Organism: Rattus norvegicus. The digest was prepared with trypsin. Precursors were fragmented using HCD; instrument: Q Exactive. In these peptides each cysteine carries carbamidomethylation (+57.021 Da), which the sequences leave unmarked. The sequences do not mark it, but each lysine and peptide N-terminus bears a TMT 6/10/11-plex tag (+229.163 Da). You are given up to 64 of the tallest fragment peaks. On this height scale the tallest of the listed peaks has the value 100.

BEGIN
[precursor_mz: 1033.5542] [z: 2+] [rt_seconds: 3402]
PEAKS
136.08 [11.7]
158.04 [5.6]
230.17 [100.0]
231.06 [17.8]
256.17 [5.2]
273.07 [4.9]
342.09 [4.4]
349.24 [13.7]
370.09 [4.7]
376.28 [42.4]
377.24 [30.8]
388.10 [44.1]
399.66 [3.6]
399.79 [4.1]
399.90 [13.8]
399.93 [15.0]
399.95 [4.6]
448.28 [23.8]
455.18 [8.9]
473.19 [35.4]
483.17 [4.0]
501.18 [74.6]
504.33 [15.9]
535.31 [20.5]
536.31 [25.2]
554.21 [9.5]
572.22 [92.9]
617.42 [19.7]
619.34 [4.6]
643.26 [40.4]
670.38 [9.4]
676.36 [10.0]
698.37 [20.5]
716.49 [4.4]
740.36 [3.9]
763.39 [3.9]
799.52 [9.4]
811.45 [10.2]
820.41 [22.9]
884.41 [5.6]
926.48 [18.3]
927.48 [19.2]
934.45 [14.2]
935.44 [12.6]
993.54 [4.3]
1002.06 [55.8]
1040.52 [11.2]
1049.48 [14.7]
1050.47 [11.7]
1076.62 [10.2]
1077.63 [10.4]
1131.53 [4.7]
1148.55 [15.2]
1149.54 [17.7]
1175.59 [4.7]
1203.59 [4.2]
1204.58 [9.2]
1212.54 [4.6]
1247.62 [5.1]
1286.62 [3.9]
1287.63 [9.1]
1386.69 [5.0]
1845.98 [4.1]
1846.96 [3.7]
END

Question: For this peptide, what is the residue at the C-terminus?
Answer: Lysine, symbol K.

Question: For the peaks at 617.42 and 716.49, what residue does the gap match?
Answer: The spacing of 99.07 matches valine (V), whose residue mass is 99.07.

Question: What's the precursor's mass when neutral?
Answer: First m/z − 1.00728, then × 2: 2065.094 Da.

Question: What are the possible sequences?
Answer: FASYIDNYM(+15.99)VLQK (confident)

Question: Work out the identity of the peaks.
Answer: Y immonium = 136.08; whole tag = 230.17; a1 = 349.24; y1 = 376.28; b1 = 377.24; b2 = 448.28; y2 = 504.33; b3 = 535.31; y3 = 617.42; a4 = 670.38; y9-NH3^2+ = 676.36; b4 = 698.37; y4 = 716.49; y5-CH4SO = 799.52; b5 = 811.45; b6 = 926.48; b6 iso1 = 927.48; b7 = 1040.52; a8 = 1175.59; b8 = 1203.59; b9-CH4SO = 1286.62

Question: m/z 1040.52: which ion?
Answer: The peak at m/z 1040.52 belongs to b7, i.e. the first 7 residues (FASYIDN), charge 1+.

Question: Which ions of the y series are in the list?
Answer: y1, y2, y3 and y4.